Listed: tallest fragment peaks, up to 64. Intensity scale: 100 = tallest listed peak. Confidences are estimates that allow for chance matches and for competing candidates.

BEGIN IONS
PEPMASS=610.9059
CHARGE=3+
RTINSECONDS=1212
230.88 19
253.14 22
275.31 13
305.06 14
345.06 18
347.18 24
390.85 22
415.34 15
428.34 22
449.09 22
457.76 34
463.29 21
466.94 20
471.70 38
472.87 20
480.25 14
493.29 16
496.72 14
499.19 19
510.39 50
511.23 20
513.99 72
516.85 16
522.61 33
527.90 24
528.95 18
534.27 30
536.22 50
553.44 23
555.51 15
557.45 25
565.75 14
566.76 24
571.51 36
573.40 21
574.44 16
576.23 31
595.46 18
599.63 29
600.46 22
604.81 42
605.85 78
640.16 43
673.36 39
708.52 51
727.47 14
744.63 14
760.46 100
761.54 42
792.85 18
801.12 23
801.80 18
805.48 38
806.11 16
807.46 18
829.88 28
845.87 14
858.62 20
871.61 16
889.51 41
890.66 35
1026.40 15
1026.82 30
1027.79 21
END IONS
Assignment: DDNAHHDHESYYGDR
P(correct): 0.99
Elemental formula: C75H99N25O30 | Error: -1.7 ppm | Share of listed intensity explained: 43% | Bond coverage: 12 of 14 | Precursor neutral mass: 1829.696 Da | Residues whose order the peaks leave open: G13-R15
Peaks accounted for:
b3: 345.06
y3: 347.18
b8(2+): 471.70
y4-NH3: 493.29
y4: 510.39
y4 isotope: 511.23
y8(2+): 513.99
b9(2+) or b5-NH3: 536.22
b5: 553.44
y9(2+): 571.51
y10(2+): 640.16
y5: 673.36
y11(2+): 708.52
y6: 760.46
y6 isotope: 761.54
y13(2+): 801.12
b7: 805.48
y14(2+): 858.62
y7: 889.51
y8: 1026.40

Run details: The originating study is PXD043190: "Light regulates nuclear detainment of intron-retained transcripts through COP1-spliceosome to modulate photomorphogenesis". Sample: Arabidopsis thaliana. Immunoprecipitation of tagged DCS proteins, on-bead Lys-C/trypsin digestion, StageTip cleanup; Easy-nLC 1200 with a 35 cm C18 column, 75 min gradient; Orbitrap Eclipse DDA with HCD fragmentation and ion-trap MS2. Conditions of this sample: genotype: DCS4 overexpression (Flag tag); treatment: immunoprecipitation bait DCS4 (Flag tag). Proteins were cut into peptides with trypsin. Fragmented by HCD. The fragment scans are low resolution (about ±0.5 m/z).